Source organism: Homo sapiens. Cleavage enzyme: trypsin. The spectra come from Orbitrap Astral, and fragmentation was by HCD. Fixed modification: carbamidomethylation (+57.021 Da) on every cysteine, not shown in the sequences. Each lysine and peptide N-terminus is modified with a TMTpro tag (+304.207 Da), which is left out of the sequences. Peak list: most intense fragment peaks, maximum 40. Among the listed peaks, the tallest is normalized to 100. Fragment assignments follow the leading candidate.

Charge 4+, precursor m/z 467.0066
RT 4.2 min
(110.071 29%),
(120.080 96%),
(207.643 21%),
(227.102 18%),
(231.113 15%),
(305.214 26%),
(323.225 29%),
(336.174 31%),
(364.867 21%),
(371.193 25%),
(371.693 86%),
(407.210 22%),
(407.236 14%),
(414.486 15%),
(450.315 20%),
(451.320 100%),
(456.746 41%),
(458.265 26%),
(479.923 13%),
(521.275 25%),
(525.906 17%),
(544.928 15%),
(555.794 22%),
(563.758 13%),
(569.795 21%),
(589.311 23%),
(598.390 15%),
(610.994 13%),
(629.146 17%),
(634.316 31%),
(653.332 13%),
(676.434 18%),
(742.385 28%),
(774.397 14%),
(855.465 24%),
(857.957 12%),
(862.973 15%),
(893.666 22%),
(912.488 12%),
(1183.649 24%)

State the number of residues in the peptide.
12 residues long.

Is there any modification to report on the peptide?
No, nothing to report.

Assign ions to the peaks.
451.320,y1 +K
598.390,y2 +F
336.174,b4^2
742.385,b5 +A
371.693,b5^2
855.465,b6 +L
912.488,b7 +G
456.746,b7^2
569.795,b9^2 +PE
634.316,b10^2 +E
653.332,b4-H2O
227.102,PE internal
110.071,Imm-H
120.080,Imm-F
305.214,cleaved tag

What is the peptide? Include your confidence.
DHGGALGPEEFK
Confidence in the match: 99%
Other contenders: none close